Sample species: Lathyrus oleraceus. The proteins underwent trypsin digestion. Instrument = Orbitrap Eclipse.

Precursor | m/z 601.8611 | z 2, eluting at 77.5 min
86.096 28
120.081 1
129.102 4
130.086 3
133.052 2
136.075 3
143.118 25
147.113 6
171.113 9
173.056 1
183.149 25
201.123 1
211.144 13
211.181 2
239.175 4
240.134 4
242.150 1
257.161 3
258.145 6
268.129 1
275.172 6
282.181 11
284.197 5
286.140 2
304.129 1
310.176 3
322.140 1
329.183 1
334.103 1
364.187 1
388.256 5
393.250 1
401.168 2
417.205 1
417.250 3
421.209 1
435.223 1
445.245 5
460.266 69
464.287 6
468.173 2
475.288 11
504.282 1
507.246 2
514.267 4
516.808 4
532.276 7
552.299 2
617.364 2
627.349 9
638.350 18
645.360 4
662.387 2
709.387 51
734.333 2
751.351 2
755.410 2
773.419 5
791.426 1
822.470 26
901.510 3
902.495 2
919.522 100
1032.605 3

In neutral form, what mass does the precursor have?
That works out to 1201.708 Da: (m/z − 1.00728) × 2.

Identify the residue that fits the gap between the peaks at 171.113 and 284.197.
The gap equals 113.084 and corresponds to leucine or isoleucine (L/I), which has a residue mass of 113.084.

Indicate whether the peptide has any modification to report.
No.

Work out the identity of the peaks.
y1 +K 147.113, y2 +Q 275.172, y3 +I 388.256, y4 +S 475.288, y5 +Y 638.350, y6 +A 709.387, y7 +L 822.470, y8 +P 919.522, y8^2+ 460.266, y9 +I 1032.605, y9^2+ 516.808, b2 +GI 171.113, b3 +I 284.197, y1-H2O 129.102, y1-NH3 130.086, y2-H2O 257.161, y2-NH3 258.145, y8-H2O 901.510, y8-NH3 902.495, a2 143.118, internal IP-CO 183.149, internal SI 201.123, internal IP 211.144, internal IQ 242.150, internal PLA 282.181, internal AYS-H2O 304.129, internal AYS 322.140, internal SIQ 329.183, internal YSI 364.187, internal LAYS 435.223, internal PLAY 445.245, internal PLAYS 532.276, internal PLAYSI 645.360, L/I immonium 86.096, Y immonium 136.075

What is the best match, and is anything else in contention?
GIIPLAYSIQK 0.99

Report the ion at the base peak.
Assignment for m/z 919.522: y8, i.e. the last 8 residues (PLAYSIQK), charge 1+.

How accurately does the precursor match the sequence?
The m/z calculates to 601.8608, so the error is +0.5 ppm.